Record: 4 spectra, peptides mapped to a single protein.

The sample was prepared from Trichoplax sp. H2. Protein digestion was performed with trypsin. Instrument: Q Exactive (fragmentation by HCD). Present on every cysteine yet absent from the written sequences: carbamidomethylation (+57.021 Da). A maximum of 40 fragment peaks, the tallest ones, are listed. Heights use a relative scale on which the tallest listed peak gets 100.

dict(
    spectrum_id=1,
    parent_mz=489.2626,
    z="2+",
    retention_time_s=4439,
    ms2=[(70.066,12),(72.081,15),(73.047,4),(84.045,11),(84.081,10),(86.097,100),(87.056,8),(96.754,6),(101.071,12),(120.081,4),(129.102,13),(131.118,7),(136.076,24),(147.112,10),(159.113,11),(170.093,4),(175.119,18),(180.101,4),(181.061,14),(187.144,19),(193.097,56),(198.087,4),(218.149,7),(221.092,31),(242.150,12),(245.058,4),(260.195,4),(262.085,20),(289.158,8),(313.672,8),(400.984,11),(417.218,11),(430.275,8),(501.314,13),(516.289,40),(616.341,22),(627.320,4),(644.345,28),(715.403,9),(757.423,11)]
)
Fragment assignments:
imm. V 72.08
imm. Q-NH3 84.05
imm. L/I 86.10
imm. N 87.06
imm. Q 101.07
imm. Y 136.08
y1 175.12
a2 193.10
b2 221.09
internal LQ 242.15
y2 289.16
y3 417.22
y4 516.29
y5-NH3 627.32
y5 644.35
y6 757.42
Ranked matches:
#1 GYLQVQNR: confident, 99%
Probable second peptide in the scan: NM[+15.9949]VDAAAIR/2 at m/z 488.75, with b2 262.09, y4 430.28, y5 501.31, y6 616.34, y7 715.40

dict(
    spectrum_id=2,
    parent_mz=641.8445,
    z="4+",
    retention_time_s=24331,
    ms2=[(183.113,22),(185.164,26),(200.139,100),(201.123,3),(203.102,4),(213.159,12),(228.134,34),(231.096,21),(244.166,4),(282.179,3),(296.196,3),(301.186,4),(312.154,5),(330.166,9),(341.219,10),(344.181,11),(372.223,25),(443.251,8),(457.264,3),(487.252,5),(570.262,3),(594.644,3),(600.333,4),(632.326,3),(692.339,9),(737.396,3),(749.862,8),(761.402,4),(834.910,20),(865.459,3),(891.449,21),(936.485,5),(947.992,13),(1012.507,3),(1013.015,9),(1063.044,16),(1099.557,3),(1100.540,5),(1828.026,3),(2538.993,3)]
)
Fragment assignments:
internal VT-H2O 183.11
internal IV-CO 185.16
a2 200.14
internal VT 201.12
internal TE-CO 203.10
internal IV 213.16
b2 228.13
internal TE 231.10
y2 244.17
y3 301.19
internal VTE-H2O 312.15
internal VTE 330.17
b3 341.22
internal TEI 344.18
y4 372.22
internal IVTE 443.25
internal TEIL 457.26
y5 487.25
y16+++ 594.64
y6 600.33
y17+++ 632.33
y12++ 692.34
y7 737.40
y13++ 749.86
y15++ 834.91
y8 865.46
y16++ 891.45
y9 936.49
y17++ 947.99
y18++ 1012.51
y19++ 1063.04
y10 1099.56
Ranked matches:
#1 NIIVTEILGIDHFYAQHIDAGPK: confident, 99%

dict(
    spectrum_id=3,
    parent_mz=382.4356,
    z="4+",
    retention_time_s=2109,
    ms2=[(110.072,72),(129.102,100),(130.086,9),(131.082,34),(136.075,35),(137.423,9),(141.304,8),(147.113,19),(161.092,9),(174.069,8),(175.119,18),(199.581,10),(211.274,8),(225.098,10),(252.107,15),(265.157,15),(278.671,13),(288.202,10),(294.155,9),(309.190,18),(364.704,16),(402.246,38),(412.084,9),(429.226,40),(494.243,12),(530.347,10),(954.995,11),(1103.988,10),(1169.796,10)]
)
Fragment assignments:
imm. H 110.07
a2 129.10
y1 175.12
internal HN 252.11
y2 288.20
b3 294.16
y5++ 309.19
y6-H2O++ 364.70
y3 402.25
y7-H2O++ 429.23
y8-NH3++ 494.24
y4 530.35
Ranked matches:
#1 GVHNDEEESKNIR: confident, 99%

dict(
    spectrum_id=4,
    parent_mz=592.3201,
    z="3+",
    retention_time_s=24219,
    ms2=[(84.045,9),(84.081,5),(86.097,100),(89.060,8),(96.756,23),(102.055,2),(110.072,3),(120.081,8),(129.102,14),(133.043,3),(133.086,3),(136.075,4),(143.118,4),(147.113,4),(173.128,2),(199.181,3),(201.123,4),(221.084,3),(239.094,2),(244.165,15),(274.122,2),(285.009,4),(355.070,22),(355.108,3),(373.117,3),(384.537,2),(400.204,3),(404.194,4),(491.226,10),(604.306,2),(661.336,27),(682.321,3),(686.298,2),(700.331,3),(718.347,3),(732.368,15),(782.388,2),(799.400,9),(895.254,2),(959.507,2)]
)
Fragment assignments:
imm. E-H2O 84.05
imm. K-NH3 84.08
imm. L/I 86.10
a1 102.06
y1-H2O 129.10
imm. C(cam) 133.04
y1 147.11
internal TV-CO 173.13
internal TV 201.12
y2 244.17
internal CL 274.12
b3-H2O 373.12
y3 404.19
y4 491.23
y5 604.31
y6 661.34
b6-H2O 700.33
b6 718.35
y7 732.37
b7-H2O 799.40
Ranked matches:
#1 ETCLITVLLAGISCPK: confident, 99%

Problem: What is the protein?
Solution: Staphylococcal nuclease domain-containing protein 1 (TRIADDRAFT_49990, B3RRQ5, Trichoplax adhaerens).

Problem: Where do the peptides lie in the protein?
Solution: GVHNDEEESKNIR (144-156), ETCLITVLLAGISCPK (438-453), NIIVTEILGIDHFYAQHIDAGPK (574-596), GYLQVQNR (742-749).

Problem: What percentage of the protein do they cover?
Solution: 8% (60 of 793 residues).